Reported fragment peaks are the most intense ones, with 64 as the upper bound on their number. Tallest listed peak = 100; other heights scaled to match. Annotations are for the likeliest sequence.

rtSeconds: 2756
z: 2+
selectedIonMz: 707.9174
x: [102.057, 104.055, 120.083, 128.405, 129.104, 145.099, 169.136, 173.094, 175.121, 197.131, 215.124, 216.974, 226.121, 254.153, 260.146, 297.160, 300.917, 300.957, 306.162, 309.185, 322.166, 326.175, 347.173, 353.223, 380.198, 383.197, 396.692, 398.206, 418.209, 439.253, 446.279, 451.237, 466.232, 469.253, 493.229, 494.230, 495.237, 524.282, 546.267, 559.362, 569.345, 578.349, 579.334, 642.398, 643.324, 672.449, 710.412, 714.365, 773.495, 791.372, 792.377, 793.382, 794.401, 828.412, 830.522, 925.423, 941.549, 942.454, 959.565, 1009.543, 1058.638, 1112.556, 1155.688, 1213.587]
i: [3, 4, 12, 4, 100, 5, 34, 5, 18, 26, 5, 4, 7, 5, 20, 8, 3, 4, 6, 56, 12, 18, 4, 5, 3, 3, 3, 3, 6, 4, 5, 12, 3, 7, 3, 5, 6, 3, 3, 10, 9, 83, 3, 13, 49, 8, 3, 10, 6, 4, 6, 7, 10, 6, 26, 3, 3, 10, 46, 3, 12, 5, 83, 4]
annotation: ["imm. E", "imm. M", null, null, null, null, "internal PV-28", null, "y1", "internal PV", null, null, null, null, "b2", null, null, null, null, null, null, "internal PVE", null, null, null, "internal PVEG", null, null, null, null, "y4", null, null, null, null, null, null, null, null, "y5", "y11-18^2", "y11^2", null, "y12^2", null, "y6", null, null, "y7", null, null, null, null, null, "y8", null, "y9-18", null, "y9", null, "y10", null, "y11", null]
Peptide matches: {"MKPVEGTILTVAR": "99%"}
Modifications: none
Formula: C62H111N17O18S
Calculated monoisotopic mass: 1413.8014 Da
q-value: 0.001
Observed mass: 1413.820 Da
Specificity: one end was not made by the enzyme
Stretches of unproven order: T10-A12

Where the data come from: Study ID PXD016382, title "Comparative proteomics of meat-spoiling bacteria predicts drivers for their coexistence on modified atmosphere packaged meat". Recorded for this sample: material: bacterial cells; medium: meat simulation medium; time: exponential growth phase. The protease used was trypsin. Note that the data were acquired on Q Exactive HF-X with HCD fragmentation.